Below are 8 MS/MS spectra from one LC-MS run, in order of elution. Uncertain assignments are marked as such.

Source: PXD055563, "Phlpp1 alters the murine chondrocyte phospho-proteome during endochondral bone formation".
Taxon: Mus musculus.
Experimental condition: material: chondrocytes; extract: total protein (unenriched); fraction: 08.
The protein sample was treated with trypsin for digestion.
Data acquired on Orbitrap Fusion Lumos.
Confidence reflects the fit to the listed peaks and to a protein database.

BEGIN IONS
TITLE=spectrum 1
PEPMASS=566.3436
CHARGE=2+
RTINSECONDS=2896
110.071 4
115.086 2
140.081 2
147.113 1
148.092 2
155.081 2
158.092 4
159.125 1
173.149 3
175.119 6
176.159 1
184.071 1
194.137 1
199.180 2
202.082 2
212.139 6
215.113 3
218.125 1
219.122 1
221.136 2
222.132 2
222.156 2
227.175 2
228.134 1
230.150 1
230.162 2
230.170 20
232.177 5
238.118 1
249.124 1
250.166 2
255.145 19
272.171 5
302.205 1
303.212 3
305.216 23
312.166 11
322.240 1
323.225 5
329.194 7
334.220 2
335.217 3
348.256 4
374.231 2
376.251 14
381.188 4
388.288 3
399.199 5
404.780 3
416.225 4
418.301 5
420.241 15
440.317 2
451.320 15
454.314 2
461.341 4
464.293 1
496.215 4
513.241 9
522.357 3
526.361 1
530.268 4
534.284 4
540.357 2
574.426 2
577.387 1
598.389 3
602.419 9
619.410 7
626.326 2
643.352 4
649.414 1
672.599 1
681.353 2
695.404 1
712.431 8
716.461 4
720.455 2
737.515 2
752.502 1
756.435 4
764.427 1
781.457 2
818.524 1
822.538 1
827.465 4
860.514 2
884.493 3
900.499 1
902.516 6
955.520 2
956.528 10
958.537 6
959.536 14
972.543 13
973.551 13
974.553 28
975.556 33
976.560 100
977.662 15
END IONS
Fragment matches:
y1-NH3	158.092
y1	175.119
y2-NH3	255.145
y2	272.171
tag ion	305.216
y3-NH3	312.166
y3	329.194
a1	348.256
b1	376.251
y4-NH3	399.199
y4	416.225
a2	461.341
y5-NH3	513.241
y5	530.268
a3	574.426
b3	602.419
y6-NH3	626.326
y6	643.352
b4	716.461
y7	756.435
b6	860.514
Assignment: (tmtpro)-AIINSGPR
Match probability: 99%
Close rivals: n/a
Mass error: -0.5 ppm
Bonds covered: 7 of 7
Stretches of unproven order: none

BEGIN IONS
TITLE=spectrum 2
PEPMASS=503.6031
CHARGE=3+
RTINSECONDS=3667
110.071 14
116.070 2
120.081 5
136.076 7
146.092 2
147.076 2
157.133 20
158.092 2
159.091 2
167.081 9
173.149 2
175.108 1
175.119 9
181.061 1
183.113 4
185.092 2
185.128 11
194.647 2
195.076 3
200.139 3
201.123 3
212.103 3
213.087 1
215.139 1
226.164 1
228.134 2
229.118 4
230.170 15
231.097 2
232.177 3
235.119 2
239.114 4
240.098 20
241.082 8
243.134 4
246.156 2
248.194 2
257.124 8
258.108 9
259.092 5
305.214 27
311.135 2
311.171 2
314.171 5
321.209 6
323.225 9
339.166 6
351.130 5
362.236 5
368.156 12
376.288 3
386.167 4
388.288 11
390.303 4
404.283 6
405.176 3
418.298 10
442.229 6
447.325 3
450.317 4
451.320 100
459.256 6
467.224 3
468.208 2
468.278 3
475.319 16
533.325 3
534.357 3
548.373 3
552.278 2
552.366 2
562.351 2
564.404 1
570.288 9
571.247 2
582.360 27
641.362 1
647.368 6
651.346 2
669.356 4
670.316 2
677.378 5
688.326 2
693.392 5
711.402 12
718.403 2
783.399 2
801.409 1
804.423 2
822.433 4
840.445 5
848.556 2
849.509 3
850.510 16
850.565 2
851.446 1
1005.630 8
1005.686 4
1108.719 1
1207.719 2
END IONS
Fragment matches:
a2	157.133
b2	185.128
y1^2	226.164
tag ion	305.214
b3	314.171
internal EQQ-H2O	368.156
internal EQQ	386.167
b4	442.229
y1	451.320
b5-H2O	552.278
b5	570.288
y2	582.360
a6	641.362
b6-H2O	651.346
b6	669.356
y3-H2O	693.392
y3	711.402
y4-H2O	822.433
y4	840.445
Assignment: ALEQQVEEMK(tmtpro)
Match probability: 99%
Close rivals: n/a
Mass error: -0.1 ppm
Bonds covered: 8 of 9
Stretches of unproven order: A1-L2

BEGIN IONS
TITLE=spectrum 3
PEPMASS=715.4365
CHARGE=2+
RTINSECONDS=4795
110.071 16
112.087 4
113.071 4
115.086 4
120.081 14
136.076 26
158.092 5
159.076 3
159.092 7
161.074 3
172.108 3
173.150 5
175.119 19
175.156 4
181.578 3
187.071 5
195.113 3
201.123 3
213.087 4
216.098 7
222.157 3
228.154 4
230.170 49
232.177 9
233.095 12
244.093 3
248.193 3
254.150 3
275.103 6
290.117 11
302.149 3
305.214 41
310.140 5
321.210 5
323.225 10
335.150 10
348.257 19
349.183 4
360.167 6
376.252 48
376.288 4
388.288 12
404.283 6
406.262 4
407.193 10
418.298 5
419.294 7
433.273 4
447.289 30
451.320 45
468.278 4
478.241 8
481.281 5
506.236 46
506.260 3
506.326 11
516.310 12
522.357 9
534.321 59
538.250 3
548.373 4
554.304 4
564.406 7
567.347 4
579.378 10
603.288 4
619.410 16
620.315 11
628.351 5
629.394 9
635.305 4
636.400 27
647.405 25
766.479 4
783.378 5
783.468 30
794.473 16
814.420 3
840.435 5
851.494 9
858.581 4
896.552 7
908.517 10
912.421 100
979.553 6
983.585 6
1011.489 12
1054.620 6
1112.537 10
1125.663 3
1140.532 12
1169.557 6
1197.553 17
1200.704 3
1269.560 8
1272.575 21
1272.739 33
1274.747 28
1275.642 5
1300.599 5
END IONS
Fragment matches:
imm(F)	120.081
tag ion	305.214
a1	348.257
b1	376.252
a2	419.294
b2	447.289
y1	451.320
a3	506.326
b3-H2O	516.310
y2	522.357
b3	534.321
y3	579.378
a4	619.410
b4-H2O	629.394
y4	636.400
b4	647.405
a5	766.479
y5	783.468
b5	794.473
b6	851.494
y6	896.552
b7	908.517
b8	979.553
y7	983.585
y8	1054.620
Assignment: (tmtpro)-AASIFGGAK(tmtpro)
Match probability: 99%
Close rivals: n/a
Mass error: -0.1 ppm
Bonds covered: 8 of 8
Stretches of unproven order: none

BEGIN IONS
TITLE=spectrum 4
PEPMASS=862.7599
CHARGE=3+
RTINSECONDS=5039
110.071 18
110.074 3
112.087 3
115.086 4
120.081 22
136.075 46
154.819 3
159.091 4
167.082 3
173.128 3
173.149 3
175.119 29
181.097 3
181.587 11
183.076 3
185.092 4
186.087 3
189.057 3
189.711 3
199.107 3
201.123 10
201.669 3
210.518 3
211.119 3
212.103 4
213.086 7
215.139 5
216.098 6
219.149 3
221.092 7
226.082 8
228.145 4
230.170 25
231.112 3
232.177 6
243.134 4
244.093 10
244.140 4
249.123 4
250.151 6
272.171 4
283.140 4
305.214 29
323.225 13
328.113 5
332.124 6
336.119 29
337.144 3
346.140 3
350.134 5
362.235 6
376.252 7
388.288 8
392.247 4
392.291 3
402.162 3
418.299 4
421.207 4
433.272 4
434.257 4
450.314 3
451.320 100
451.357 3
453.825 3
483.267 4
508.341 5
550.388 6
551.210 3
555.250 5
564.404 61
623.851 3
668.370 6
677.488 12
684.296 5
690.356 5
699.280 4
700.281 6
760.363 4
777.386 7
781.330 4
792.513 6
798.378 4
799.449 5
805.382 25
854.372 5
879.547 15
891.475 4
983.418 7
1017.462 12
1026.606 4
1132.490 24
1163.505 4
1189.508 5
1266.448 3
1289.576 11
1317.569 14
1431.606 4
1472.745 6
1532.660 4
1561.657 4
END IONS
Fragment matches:
imm(R-NH3)	112.087
imm(F)	120.081
imm(Y)	136.075
internal PD-CO	185.092
internal GQ	186.087
internal PD	213.086
internal LE-CO	215.139
internal NE-CO	216.098
b2	221.092
internal NE-H2O	226.082
internal AR	228.145
internal LE	243.134
internal NE	244.093
tag ion	305.214
internal PDD	328.113
internal FSD-H2O	332.124
b3	336.119
internal FSD	350.134
y1	451.320
y2	564.404
y3	677.488
a7	777.386
y4	792.513
b7	805.382
b15^2	854.372
y5	879.547
b9	1017.462
y6	1026.606
b10	1132.490
b11	1189.508
a12	1289.576
b12	1317.569
b13	1431.606
Assignment: YGDLEARPDDGQNEFSDIIK(tmtpro)
Match probability: 99%
Close rivals: n/a
Mass error: +0.3 ppm
Bonds covered: 14 of 19
Stretches of unproven order: Y1-G2, L4-R7, P8-D9

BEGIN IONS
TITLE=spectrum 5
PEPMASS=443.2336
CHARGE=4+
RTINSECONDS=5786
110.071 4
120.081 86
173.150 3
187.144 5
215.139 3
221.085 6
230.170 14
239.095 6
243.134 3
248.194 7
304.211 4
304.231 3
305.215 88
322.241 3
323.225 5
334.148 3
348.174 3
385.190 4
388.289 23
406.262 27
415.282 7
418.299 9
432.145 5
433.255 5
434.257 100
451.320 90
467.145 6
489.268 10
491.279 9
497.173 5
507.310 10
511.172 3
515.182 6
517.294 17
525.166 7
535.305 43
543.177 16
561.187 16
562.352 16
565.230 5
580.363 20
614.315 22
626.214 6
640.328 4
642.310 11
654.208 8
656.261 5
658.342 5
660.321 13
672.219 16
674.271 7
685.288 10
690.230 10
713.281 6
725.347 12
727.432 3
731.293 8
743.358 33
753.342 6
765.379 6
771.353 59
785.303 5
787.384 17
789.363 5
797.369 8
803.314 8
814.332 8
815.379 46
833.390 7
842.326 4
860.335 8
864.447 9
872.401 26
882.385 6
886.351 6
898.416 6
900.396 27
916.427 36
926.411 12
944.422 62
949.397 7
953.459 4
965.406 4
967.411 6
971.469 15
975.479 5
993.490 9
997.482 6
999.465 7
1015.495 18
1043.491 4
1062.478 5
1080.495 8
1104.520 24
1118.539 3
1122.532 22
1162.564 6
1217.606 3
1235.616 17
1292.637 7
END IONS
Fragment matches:
imm(F)	120.081
internal TL-CO	187.144
internal TL	215.139
tag ion	305.215
a1	406.262
b1	434.257
y1	451.320
a2	507.310
internal TLE(ca)E	511.172
b2-H2O	517.294
b2	535.305
internal E(ca)EVF	543.177
y2-H2O	562.352
y2	580.363
y8-NH3^2	660.321
y3	727.432
a4	787.384
b4-H2O	797.369
b4	815.379
a5	916.427
b5-H2O	926.411
b5	944.422
a6	1015.495
b6	1043.491
y6-H2O	1104.520
y6	1122.532
y7-H2O	1217.606
y7	1235.616
Assignment: (tmtpro)-ETLEEVFEK(tmtpro) and a calcium ion in place of two protons (+37.947 Da), position not fixed by the fragments
Match probability: 90%
Close rivals: n/a

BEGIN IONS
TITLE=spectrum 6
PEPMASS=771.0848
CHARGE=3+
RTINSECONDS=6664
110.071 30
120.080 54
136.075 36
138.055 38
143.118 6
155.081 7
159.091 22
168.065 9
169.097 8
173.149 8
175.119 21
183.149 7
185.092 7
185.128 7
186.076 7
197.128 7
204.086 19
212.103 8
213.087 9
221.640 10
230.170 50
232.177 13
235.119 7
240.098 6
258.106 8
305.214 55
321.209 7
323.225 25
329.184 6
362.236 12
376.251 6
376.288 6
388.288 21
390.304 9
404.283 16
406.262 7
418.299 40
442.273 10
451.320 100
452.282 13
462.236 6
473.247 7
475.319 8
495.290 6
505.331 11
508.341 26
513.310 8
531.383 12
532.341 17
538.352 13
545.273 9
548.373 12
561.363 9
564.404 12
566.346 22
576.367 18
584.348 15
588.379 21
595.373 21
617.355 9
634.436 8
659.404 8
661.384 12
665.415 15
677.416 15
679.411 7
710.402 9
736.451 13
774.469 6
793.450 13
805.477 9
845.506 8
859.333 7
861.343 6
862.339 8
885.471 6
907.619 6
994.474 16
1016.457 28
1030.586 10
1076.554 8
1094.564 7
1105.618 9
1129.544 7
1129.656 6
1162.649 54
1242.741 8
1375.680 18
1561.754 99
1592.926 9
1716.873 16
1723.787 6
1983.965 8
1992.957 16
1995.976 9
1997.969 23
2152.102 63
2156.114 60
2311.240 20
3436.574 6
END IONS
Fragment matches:
imm(F)	120.080
tag ion	305.214
b1	362.236
y1	451.320
y2	538.352
y3	595.373
y4	710.402
y5-H2O	805.477
b9	1016.457
b10	1129.544
b12	1375.680
b15	1716.873
p	2311.240
Assignment: (tmtpro)-GGGSGSATDLVFLIDGSK(tmtpro), carrying a sodium ion in place of a proton (+21.982 Da) at an undetermined site
Match probability: 40%
Close rivals: n/a

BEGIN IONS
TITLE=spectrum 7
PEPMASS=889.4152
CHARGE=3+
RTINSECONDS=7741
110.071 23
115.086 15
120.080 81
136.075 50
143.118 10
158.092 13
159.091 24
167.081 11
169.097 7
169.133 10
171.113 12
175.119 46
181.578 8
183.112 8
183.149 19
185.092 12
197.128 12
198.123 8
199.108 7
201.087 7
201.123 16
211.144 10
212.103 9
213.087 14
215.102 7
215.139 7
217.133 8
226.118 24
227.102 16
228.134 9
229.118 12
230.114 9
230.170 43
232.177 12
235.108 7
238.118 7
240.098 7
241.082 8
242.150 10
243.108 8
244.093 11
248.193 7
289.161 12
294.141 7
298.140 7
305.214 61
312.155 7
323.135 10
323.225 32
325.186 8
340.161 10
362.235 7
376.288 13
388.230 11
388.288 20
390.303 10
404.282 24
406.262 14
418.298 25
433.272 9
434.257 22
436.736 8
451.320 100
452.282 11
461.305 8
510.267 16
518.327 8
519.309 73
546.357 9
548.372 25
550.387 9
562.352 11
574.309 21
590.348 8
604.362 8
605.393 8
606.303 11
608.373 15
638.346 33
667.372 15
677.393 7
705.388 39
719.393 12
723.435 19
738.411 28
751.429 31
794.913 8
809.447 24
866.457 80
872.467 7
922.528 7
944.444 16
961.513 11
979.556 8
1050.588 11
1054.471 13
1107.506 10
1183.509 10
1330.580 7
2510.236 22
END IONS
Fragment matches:
imm(F)	120.080
y1-NH3	158.092
imm(W)	159.091
y1	175.119
y3	289.161
tag ion	305.214
internal PQN	340.161
y4	388.230
a1	406.262
b1	434.257
y5	574.309
b3	638.346
a4	723.435
b4	751.429
b5	866.457
y8	1054.471
y9	1183.509
y10	1330.580
Assignment: (tmtpro)-EFGIDPQNMFEFW(diox)DWVGGR
Match probability: 75%
Close rivals: (tmtpro)-EFGIDPQNMFEFWDW(diox)VGGR (10%)
The fragments leave the site open.

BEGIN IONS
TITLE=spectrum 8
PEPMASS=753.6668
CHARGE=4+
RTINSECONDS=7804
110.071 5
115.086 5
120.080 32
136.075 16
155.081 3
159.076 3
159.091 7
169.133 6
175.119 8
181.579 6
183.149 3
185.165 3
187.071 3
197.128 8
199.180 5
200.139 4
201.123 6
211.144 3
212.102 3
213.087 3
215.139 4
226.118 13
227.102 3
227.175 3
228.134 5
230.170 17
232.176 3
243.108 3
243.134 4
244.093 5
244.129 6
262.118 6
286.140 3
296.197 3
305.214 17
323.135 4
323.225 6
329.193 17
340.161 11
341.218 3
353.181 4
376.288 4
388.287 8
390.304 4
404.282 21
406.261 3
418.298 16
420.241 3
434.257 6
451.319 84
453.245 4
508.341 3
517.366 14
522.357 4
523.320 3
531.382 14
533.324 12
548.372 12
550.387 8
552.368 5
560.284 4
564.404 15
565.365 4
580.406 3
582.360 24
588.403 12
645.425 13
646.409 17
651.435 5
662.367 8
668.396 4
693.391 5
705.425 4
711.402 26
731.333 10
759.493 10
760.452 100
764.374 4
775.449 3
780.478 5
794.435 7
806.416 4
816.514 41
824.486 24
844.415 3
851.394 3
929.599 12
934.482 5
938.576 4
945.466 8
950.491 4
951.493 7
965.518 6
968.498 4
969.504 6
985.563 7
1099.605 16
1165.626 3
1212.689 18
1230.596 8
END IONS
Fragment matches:
imm(F)	120.080
internal DA-CO	159.076
internal DA	187.071
internal LL-CO	199.180
internal NI-CO	200.139
internal IS	201.123
internal DP	213.087
internal LE-CO	215.139
internal PQ	226.118
internal LL	227.175
internal NI	228.134
internal QN	243.108
internal LE	243.134
internal AGD	244.093
internal FN	262.118
internal VDA	286.140
tag ion	305.214
internal PQN	340.161
internal NLL	341.218
a1	376.288
b1	404.282
y1	451.319
internal PQNI	453.245
b2	517.366
y2	582.360
b3	588.403
b4	645.425
y3-H2O	693.391
y3	711.402
b5	760.452
y4	824.486
b7	985.563
b8	1099.605
b9	1212.689
Assignment: (tmtpro)-VLAGDPQNISDVDAFNLLLEMK(tmtpro) with an M+1 precursor
Match probability: 99%
Close rivals: n/a
Bonds covered: 12 of 21
Stretches of unproven order: P6-Q7, S10-L18